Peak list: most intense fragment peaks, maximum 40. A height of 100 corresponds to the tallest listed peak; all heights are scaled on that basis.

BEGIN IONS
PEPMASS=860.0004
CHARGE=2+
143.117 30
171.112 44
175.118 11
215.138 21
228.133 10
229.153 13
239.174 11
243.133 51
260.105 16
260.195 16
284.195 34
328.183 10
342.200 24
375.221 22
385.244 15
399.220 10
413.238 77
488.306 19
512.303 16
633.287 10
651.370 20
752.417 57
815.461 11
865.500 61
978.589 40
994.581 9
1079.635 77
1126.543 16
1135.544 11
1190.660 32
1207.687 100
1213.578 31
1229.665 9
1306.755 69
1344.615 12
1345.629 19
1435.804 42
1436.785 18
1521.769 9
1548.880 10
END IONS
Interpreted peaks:
260.20 → y(2)
375.22 → y(3)
488.31 → y(4)
651.37 → y(5)
752.42 → y(6)
865.50 → y(7)
978.59 → y(8)
1079.64 → y(9)
1207.69 → y(10)
1306.76 → y(11)
1435.80 → y(12)
1548.88 → y(13)
171.11 → b(2)
284.20 → b(3)
413.24 → b(4)
512.30 → b(5)
1190.66 → y(10)-NH3
143.12 → a(2)
385.24 → a(4)
215.14 → TL internal
228.13 → VQ internal
243.13 → IE internal
342.20 → VIE internal
Sequence: AVIEVQTLITYIDLK
Match confidence: 99%
Chemical formula: C80H135N17O24
Mass error: -0.2 ppm
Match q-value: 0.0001
Precursor neutral mass: 1717.986 Da
Order not fixed by the main ion series: A1-V2, L14-K15

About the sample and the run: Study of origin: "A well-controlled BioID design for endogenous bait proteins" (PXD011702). This one is from Homo sapiens. The study develops a BioID proximity-labelling design for endogenous p53 in which a T2A-BirA* module is knocked into the TP53 locus and a base editor converts T2A cleavage into a p53-BirA* fusion, giving isogenic control and bait populations. Endogenous-design samples are compared with forced overexpression of p53-BirA* and parental controls by label-free quantification after doxorubicin treatment, in biological triplicate. Digestion protease: trypsin. Instrument | Q Exactive. Fragments with a clear isotope pattern were recalculated as singly charged ions.